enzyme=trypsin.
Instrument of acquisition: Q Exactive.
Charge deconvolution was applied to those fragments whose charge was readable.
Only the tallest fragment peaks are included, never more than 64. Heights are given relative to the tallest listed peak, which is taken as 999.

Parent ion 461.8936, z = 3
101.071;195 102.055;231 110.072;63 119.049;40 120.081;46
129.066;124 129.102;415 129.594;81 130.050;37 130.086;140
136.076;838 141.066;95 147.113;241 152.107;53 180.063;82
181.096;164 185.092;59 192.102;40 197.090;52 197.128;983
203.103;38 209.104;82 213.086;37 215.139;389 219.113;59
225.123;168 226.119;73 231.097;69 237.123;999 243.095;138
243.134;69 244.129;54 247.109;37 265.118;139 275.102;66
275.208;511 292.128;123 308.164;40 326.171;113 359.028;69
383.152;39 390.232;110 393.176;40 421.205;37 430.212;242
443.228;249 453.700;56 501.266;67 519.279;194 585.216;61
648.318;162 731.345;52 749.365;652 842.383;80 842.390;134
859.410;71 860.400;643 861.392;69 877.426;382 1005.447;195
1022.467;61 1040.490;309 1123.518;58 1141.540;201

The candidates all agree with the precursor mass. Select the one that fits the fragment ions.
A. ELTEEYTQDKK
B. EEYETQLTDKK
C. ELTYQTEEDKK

Best fit: C
Totals of matched b and y ions: 6 for A, 3 for B and 10 for C.

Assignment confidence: 0.99
Matched peaks: y1 = 147.11, y2 = 275.21, y3 = 390.23, y4 = 519.28, y5 = 648.32, y6 = 749.37, y7 = 877.43, y8 = 1040.49, y9 = 1141.54, b2 = 243.13, y1-18 = 129.10, y1-17 = 130.09, y2-17^2+ = 129.59, y4-18 = 501.27, y7-18 = 859.41, y7-17 = 860.40, y7-18^2+ = 430.21, y8-18 = 1022.47, y9-18 = 1123.52, b2-18 = 225.12, b3-18 = 326.17, a1 = 102.06, a2 = 215.14, int. TE-28 = 203.10, int. TE-18 = 213.09, int. TE = 231.10, int. TY-28 = 237.12, int. DK = 244.13, int. TY-18 = 247.11, int. TY = 265.12, int. YQ = 292.13, int. TYQ = 393.18, imm(Q) = 101.07, imm(Y) = 136.08